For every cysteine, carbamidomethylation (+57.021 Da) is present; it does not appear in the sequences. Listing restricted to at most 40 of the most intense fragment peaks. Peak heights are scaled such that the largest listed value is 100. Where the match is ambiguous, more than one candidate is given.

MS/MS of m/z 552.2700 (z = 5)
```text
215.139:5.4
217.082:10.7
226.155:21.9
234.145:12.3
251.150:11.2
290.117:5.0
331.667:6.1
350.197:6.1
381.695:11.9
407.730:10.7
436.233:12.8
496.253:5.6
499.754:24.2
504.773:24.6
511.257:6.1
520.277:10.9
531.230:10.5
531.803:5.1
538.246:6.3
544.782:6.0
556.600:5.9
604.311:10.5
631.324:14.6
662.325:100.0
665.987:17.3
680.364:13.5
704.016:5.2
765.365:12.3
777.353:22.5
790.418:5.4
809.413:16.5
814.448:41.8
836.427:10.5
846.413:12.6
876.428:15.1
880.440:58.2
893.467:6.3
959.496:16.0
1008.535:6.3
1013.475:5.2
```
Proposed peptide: [Carbamyl]-KGTFATLSELHCDKLHVDPENFR
Match confidence: fairly confident
Modified residues: carbamylation on the N-terminus
Calculated mass: 2756.3340 Da
Matched intensity: 34%
Protein: Hemoglobin subunit beta (HBB, P68871)
Position in protein: 83-105
Observed mass: 2756.314 Da
Stretches of unproven order: K1-L7, S8-H11, C12-L15, P19-E20, N21-R23
Identified fragments:
- y5, 662.325
- y6, 777.353
- y16+++, 665.987
- y7, 876.428
- b6-H2O, 631.324
- y3, 436.233
- y12++, 765.365
- y5++, 331.667
- y8, 1013.475

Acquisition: Sample species: Homo sapiens. Recorded for this sample: material: lung tissue; clinical group: adjacent non-tumor lung; method: label-free LC-MS/MS, Q Exactive, basic reversed-phase fractionation; fraction: bRPLC fraction 02. Method used for fragmentation: HCD.